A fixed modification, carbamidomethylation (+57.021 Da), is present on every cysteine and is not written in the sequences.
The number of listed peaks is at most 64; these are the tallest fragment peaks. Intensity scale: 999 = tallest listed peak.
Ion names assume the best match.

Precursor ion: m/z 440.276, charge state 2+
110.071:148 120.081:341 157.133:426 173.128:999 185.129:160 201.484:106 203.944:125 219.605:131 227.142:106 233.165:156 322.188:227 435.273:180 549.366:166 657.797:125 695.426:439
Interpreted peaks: y2 +FR 322.188, y3 +L 435.273, y5 +FL 695.426, b2 +AL 185.129, a2 157.133, F immonium 120.081
Peptide: ALFLLFR
Estimated confidence: 0.98
Alternatives: none close
Explained intensity: 46%; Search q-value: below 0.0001; From protein: Chemotaxis signal transduction protein (CheW) (Rmet_3972, Q1LG86); Location: 2-8; Taxon: Cupriavidus metallidurans; Neutral mass: 878.537 Da; Stretches of unproven order: A1-L2, F3-L4, F6-R7

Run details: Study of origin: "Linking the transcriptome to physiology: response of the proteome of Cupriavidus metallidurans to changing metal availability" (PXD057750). Sample source (organism): Cupriavidus metallidurans CH34. Cupriavidus metallidurans CH34 and its plasmid-free derivative AE104 were challenged with a toxic metal mix or starved of metals with EDTA and compared with untreated controls. Label-free bottom-up proteomics measured the proteome changes after 3 hours (1.5 cell duplications), in soluble and membrane fractions. Recorded for this sample: medium: Tris-buffered mineral salt medium with sodium gluconate. Enzyme used for proteolysis: trypsin. MS/MS on Orbitrap Exploris 480, fragmentation by HCD.